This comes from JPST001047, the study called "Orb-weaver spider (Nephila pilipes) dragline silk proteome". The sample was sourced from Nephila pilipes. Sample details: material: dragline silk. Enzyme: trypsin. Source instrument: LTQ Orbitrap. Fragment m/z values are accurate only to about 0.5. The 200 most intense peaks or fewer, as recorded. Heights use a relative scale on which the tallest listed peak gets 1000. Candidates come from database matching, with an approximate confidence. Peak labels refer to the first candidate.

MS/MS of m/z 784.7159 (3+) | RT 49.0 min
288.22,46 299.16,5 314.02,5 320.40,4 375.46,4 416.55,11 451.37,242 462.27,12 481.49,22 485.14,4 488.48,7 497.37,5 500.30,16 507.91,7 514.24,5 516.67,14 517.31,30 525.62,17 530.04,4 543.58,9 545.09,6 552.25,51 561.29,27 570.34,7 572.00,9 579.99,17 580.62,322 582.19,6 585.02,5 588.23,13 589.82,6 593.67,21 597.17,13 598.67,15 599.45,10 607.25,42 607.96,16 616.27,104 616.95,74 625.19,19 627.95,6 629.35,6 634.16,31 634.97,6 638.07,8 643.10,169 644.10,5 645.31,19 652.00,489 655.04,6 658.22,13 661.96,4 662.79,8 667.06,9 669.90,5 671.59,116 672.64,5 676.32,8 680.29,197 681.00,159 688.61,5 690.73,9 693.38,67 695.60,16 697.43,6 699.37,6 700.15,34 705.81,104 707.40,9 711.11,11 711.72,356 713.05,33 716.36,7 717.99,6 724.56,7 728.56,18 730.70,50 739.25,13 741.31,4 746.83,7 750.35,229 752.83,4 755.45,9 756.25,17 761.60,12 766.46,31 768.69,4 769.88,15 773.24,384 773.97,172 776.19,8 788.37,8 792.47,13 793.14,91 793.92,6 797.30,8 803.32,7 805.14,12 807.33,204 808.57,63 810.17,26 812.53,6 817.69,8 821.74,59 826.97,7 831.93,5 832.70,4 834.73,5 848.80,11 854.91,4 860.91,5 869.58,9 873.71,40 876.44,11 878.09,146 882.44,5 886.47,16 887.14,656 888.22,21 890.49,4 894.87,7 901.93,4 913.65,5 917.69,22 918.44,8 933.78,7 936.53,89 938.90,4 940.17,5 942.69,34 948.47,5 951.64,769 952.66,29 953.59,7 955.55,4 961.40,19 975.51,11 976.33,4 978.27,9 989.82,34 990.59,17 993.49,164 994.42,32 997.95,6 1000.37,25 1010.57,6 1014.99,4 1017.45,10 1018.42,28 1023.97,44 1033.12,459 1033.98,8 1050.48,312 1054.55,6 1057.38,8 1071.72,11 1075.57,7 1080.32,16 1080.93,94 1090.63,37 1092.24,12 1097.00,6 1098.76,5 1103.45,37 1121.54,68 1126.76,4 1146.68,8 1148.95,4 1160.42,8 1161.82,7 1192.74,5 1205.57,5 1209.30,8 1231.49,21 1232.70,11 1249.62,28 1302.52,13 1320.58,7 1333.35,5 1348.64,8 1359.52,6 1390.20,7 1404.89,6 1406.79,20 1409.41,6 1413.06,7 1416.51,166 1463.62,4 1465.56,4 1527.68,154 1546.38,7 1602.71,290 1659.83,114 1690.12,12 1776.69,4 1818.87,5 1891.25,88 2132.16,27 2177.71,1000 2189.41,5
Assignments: y2 = 288.22 | y3 = 451.37 | b11++ = 481.49 | b13++ = 552.25 | y11++ = 561.29 | b14++ = 580.62 | b15-H2O++ = 607.25 | b15++ or y13-H2O++ = 616.27 | b16-H2O++ = 643.10 | b16++ = 652.00 | b17-H2O++ = 671.59 | b17++ = 680.29 | y5 = 693.38 | y6 = 750.35 | b19++ = 773.24 | b20-H2O++ = 793.14 | y7 = 807.33 | b22-H2O++ = 878.09 | b22++ = 887.14 | y8 = 936.53 | b23++ = 951.64 | y9 = 993.49 | y9 isotope = 994.42 | b24-H2O++ = 1023.97 | b24++ = 1033.12 | y10 = 1050.48 | b25-NH3++ or b25-H2O++ = 1080.93 | b13 = 1103.45 | y11 = 1121.54 | b15 = 1231.49 | y13 = 1249.62 | b18 = 1416.51 | b19-H2O = 1527.68 | b20 = 1602.71 | b21 = 1659.83 | b25 = 2177.71
Possible identities:
* RYGPGSGSGAAAAGAAGGEGGIEYIR	confident
Modified residues: none; Formula: C99H154N32O35; Matched intensity: 73%; Cleavages seen: 14 of 25; Taxon: Nephila pilipes; Observed mass: 2351.126 Da; Order taken from the database: R1-A11